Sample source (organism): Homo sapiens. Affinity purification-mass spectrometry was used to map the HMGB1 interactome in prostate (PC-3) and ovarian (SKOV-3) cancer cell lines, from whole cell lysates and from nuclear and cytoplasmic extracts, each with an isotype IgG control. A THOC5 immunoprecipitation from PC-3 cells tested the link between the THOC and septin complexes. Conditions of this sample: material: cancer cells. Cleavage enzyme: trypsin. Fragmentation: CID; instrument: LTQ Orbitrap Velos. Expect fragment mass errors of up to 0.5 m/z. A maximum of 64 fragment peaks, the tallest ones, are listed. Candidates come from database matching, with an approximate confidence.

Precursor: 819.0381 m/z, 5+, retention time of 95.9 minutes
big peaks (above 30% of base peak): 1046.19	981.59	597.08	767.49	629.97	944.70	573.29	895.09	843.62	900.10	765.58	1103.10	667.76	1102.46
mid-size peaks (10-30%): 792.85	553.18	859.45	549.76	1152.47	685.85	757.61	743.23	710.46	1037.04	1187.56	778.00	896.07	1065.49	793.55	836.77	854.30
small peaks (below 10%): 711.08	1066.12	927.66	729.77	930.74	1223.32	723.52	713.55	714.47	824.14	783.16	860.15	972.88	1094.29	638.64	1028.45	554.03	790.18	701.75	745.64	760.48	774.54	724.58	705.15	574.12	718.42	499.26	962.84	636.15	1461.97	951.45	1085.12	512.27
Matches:
1. KGNYAERVGAGAPVYLAAVLEYLTAEILELAGNAARDNK 90%
PTMs: none
Molecular formula: C182H292N50O57
Calculated monoisotopic mass: 4090.1487 Da
Precursor error: +1.3 ppm
Explained intensity: 61%
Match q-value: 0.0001
Residues whose order the peaks leave open: K1-V14, E26-K39
Assigned peaks:
| m/z | ion |
|---|---|
| 629.97 | b19^3+ |
| 667.76 | b20^3+ |
| 685.85 | b14^2+ |
| 711.08 | b21^3+ |
| 757.61 | y14^2+ |
| 767.49 | b15^2+ |
| 792.85 | y15^2+ |
| 824.14 | b16^2+ |
| 836.77 | b24^3+ |
| 843.62 | y16^2+ |
| 859.45 | b17^2+ |
| 895.09 | b18^2+ |
| 900.10 | y17^2+ |
| 944.70 | b19^2+ |
| 981.59 | y18^2+ |
| 1028.45 | b10-18 |
| 1037.04 | y19-18^2+ |
| 1046.19 | y19^2+ |
| 1065.49 | b21^2+ |
| 1102.46 | y20^2+ |
| 1152.47 | y21^2+ |
| 1187.56 | y22^2+ or b35^3+ |
| 1223.32 | y23^2+ |